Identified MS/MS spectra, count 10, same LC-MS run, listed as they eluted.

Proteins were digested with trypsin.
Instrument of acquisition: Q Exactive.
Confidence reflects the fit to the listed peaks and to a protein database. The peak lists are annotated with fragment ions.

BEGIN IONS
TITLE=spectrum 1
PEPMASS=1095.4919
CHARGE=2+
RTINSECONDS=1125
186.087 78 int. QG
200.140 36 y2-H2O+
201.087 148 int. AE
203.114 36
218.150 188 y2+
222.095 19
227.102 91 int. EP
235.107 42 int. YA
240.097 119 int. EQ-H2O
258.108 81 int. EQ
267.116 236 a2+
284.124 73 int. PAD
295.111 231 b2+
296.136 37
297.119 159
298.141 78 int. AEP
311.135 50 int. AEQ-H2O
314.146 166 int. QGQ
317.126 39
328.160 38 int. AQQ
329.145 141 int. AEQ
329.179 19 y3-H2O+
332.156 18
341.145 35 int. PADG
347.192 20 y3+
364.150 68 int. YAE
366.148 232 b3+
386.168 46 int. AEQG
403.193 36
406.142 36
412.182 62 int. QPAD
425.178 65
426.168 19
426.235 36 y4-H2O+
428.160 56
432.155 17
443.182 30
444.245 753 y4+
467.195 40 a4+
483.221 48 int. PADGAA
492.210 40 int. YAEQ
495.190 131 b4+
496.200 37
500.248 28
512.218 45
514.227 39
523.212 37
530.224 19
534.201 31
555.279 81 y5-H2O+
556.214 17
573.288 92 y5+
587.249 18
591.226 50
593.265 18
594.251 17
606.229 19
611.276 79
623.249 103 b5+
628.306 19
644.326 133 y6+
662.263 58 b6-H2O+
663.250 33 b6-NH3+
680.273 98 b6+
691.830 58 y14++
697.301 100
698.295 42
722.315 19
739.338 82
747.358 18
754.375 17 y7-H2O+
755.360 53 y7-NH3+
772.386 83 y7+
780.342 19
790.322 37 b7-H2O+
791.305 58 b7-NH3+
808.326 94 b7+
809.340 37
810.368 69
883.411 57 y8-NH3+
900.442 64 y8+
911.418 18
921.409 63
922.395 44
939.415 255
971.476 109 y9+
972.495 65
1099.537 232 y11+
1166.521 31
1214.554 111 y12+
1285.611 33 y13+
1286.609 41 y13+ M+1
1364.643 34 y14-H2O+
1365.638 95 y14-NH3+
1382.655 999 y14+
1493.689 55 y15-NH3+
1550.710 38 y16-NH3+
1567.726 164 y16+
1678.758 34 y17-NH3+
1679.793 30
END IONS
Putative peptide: MYAEQGQPADGAAQQAEPEAK, 0.99
Molecular formula: C91H140N26O35S
Precursor neutral mass: 2188.969 Da
Stretches of unproven order: M1-Y2, G11-A12, A20-K21

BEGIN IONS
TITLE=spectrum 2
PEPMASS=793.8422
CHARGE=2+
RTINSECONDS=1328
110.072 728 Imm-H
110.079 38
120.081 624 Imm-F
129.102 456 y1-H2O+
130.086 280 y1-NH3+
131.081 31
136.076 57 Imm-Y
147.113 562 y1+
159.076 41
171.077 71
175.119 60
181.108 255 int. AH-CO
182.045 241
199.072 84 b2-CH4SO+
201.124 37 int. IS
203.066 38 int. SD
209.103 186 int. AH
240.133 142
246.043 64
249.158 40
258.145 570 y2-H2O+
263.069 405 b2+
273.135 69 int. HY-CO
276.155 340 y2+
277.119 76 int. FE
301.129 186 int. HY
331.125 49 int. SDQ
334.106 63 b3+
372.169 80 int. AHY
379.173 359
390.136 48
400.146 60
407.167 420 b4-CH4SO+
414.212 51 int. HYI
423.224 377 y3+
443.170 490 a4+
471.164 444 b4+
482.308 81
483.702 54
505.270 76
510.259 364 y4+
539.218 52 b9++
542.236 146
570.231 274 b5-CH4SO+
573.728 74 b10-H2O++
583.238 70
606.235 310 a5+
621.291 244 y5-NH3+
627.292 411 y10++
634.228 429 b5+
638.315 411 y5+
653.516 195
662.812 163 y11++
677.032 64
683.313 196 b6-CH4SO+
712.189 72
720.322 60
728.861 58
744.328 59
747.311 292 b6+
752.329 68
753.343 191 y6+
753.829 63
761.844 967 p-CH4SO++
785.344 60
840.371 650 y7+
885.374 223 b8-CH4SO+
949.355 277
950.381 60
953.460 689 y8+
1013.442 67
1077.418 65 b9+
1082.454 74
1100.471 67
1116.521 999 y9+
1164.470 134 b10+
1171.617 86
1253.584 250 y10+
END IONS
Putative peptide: DM[+15.9949]AHYISDQSFEK, 0.99
Molecular formula: C68H99N17O25S
Precursor neutral mass: 1585.670 Da
Stretches of unproven order: D1-M2

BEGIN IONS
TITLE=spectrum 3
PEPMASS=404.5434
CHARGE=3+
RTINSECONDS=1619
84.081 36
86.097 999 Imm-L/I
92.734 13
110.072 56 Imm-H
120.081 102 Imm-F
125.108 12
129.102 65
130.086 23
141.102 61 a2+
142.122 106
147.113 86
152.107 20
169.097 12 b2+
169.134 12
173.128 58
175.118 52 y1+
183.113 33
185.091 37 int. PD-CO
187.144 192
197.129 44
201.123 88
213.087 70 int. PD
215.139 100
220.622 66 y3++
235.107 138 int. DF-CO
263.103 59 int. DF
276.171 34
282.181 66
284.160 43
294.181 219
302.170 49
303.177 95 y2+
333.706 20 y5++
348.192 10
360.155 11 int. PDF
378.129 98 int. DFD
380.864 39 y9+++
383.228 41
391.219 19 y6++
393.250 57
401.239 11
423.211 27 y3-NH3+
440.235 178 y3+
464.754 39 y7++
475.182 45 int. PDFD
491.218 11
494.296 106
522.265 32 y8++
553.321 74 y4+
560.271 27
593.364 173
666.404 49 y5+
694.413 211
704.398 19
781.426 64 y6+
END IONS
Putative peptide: APDFDLIHQR, 0.99
Molecular formula: C54H82N16O16
Precursor neutral mass: 1210.608 Da
Stretches of unproven order: none

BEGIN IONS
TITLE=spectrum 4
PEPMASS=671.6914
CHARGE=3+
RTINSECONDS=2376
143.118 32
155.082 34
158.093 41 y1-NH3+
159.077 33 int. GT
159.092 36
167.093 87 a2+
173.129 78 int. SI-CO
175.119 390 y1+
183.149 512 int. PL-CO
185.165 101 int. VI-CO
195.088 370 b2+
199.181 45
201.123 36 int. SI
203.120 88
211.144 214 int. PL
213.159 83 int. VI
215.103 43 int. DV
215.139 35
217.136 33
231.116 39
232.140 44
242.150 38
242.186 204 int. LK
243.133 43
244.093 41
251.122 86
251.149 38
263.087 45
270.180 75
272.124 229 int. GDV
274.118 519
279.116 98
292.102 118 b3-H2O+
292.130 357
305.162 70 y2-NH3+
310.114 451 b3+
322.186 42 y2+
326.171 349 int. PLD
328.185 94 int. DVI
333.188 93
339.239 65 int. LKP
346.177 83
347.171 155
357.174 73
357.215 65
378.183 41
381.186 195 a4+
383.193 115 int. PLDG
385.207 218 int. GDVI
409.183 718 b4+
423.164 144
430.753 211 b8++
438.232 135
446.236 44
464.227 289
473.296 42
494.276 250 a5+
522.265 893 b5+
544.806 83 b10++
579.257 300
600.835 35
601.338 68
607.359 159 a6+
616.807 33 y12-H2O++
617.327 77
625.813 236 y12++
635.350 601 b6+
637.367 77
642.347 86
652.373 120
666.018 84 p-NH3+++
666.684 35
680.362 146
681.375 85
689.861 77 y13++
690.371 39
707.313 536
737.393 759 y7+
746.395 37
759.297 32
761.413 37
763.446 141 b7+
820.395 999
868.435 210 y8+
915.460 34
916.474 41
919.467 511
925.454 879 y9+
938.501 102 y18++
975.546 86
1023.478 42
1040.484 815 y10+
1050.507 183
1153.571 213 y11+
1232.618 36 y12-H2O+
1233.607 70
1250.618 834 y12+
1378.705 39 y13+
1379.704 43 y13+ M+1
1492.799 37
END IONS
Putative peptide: HGDVILKPLDGMGGTSIFR, 0.99
Molecular formula: C89H145N25O26S
Precursor neutral mass: 2012.052 Da
Stretches of unproven order: G13-I17

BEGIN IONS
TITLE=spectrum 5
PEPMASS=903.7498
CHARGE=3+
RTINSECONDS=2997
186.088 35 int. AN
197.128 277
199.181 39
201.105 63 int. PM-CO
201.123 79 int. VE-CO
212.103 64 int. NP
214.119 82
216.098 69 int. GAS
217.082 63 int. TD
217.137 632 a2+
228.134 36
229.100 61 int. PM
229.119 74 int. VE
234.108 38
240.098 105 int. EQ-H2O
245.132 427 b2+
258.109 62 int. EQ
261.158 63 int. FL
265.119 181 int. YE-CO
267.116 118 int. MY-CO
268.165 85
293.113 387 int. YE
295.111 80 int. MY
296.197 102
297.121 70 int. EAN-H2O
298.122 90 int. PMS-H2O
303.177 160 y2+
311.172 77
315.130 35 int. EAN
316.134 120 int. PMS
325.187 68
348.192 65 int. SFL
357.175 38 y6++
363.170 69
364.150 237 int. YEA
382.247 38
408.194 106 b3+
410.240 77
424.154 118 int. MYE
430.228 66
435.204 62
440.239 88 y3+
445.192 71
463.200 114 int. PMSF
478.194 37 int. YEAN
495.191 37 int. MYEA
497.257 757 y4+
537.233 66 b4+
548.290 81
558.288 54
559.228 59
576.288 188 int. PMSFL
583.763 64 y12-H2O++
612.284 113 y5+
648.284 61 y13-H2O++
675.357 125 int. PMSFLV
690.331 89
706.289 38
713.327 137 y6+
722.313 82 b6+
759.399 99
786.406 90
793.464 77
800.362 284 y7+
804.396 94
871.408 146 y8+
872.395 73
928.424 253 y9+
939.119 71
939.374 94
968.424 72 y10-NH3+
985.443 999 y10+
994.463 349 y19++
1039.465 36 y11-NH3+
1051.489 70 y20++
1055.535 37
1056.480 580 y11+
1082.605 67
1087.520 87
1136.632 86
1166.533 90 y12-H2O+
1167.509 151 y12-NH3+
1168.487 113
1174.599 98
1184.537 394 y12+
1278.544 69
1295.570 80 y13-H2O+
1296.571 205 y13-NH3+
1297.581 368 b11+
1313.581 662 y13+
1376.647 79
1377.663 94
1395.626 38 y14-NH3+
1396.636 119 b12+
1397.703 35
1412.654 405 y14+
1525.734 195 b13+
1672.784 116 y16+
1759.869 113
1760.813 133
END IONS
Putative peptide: LMYEANPMSFLVEQAGGASTDGHQR, 0.99
Molecular formula: C115H177N33O39S2
Precursor neutral mass: 2708.228 Da
Stretches of unproven order: L1-M2, P7-S9, F10-L11, Q24-R25

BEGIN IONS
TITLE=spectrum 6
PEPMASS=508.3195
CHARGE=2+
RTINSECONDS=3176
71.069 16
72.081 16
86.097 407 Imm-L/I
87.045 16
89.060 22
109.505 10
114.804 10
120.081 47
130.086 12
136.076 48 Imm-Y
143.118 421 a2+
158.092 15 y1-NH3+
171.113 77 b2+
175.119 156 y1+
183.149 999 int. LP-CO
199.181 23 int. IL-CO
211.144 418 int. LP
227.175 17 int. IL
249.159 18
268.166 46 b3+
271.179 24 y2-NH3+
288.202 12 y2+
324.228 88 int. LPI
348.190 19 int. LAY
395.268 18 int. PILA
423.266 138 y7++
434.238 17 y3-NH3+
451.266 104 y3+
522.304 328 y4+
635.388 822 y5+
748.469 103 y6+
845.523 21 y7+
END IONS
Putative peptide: GLPILAYLR, 0.99
Molecular formula: C49H82N12O11
Precursor neutral mass: 1014.624 Da
Stretches of unproven order: G1-L2

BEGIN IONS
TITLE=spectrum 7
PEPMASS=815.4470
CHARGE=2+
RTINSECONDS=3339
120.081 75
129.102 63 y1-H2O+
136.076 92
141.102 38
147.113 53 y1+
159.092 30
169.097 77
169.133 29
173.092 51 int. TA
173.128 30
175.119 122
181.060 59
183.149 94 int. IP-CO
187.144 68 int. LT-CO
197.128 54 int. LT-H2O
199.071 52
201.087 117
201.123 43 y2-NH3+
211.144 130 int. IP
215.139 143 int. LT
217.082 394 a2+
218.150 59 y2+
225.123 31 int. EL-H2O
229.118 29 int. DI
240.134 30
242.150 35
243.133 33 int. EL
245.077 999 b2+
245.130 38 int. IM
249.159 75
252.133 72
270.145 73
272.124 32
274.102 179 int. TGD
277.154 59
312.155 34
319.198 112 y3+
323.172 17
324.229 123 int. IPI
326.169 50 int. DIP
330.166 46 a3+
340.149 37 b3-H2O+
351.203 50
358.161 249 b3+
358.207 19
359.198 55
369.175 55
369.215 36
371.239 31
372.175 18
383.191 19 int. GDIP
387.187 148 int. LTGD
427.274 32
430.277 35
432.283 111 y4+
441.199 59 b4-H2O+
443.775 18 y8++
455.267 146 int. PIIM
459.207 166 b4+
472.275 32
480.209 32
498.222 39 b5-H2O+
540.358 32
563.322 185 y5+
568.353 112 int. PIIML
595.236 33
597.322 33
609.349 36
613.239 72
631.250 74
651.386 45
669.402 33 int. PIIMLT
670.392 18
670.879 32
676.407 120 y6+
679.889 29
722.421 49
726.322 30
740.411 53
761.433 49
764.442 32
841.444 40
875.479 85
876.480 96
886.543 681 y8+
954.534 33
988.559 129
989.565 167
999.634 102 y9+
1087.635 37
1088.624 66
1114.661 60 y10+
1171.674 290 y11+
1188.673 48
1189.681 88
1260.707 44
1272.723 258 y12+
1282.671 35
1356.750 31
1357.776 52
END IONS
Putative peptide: DELTGDIPIIMLTAK, 0.90
Molecular formula: C72H124N16O24S
Precursor neutral mass: 1628.879 Da
Stretches of unproven order: D1-E2, P8-I9

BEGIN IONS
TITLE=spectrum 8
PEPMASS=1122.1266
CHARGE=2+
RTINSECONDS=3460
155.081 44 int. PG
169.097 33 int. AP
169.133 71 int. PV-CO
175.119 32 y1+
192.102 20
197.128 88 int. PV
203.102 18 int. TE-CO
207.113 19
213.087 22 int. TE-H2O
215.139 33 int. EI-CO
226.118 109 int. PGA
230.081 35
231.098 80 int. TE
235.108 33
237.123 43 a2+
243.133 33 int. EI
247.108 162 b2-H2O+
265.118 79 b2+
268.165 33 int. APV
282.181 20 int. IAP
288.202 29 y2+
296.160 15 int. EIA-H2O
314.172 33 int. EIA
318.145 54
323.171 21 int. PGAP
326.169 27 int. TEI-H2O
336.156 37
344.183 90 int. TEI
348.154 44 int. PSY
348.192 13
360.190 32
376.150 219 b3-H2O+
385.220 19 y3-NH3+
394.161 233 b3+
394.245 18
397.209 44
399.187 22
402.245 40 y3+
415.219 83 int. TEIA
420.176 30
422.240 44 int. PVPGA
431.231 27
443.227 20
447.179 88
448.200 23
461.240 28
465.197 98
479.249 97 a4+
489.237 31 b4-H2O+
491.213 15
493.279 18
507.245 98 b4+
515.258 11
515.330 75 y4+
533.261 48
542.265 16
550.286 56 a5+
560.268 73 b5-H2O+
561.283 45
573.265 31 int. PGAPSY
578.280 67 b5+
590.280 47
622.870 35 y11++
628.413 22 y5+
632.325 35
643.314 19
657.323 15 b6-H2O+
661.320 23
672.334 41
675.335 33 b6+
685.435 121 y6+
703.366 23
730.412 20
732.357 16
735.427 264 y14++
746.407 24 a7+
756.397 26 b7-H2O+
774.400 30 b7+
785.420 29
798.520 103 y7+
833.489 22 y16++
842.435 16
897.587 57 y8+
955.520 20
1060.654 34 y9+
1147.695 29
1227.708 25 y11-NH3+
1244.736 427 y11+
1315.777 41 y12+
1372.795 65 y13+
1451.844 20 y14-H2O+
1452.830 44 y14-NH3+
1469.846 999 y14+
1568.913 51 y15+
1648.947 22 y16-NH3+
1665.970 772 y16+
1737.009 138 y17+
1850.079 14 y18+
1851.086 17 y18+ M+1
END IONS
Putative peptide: YTEIAPVPGAPSYVLGIINLR, 0.99
Molecular formula: C105H167N25O29
Precursor neutral mass: 2242.239 Da
Stretches of unproven order: Y1-T2, P11-S12

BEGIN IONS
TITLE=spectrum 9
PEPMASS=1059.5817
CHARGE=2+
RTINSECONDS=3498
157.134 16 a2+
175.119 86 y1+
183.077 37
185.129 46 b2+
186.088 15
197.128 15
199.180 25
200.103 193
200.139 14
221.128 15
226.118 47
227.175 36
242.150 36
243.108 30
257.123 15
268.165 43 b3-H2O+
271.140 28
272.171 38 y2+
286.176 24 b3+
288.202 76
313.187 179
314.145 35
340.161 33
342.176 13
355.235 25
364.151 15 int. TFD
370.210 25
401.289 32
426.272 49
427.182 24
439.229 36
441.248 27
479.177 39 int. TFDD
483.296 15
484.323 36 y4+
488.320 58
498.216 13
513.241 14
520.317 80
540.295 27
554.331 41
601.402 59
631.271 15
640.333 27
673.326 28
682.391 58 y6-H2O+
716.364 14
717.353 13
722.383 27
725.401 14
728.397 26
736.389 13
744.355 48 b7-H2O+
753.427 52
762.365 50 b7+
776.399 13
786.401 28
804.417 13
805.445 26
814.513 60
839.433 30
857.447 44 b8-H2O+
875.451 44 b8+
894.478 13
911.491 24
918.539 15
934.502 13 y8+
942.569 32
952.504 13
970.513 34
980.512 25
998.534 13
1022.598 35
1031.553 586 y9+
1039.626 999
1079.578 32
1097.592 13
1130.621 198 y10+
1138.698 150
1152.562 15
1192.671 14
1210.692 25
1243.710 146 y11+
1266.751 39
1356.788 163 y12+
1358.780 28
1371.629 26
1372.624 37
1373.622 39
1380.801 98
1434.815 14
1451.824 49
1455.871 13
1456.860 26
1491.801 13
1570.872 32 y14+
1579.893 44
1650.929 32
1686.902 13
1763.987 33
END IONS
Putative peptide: ALTFDDVLLVPAYSEVLPR, 0.99
Molecular formula: C99H156N22O29
Precursor neutral mass: 2117.149 Da
Stretches of unproven order: A1-L2, F4-D5, D6-V7, A12-E15, V16-L17

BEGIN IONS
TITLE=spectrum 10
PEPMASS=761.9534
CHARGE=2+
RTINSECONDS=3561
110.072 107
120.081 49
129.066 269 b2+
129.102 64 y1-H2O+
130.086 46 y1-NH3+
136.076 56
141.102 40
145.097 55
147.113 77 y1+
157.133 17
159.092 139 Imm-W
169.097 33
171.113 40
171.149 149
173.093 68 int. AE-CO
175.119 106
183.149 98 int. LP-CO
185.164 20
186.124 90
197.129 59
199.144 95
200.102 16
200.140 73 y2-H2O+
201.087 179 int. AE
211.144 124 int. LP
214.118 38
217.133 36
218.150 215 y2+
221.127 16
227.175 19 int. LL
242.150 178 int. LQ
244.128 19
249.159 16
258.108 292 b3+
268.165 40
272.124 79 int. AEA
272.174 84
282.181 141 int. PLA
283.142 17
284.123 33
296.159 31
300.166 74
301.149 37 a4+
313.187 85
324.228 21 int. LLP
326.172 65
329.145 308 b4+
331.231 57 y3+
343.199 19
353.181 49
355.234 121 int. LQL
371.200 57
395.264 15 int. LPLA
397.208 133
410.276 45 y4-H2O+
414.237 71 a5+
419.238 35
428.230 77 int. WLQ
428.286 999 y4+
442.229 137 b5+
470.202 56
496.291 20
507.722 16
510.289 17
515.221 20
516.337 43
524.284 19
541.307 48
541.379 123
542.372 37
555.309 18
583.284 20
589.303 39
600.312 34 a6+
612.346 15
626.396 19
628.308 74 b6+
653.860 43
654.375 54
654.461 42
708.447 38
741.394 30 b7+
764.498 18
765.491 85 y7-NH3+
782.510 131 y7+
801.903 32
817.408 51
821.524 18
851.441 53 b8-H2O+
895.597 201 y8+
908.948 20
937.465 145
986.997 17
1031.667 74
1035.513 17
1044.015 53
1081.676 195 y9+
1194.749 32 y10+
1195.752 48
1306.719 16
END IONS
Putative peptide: GAEALWLQLLPLAK, 0.99
Molecular formula: C73H119N17O18
Precursor neutral mass: 1521.892 Da
Stretches of unproven order: G1-A2, Q8-L10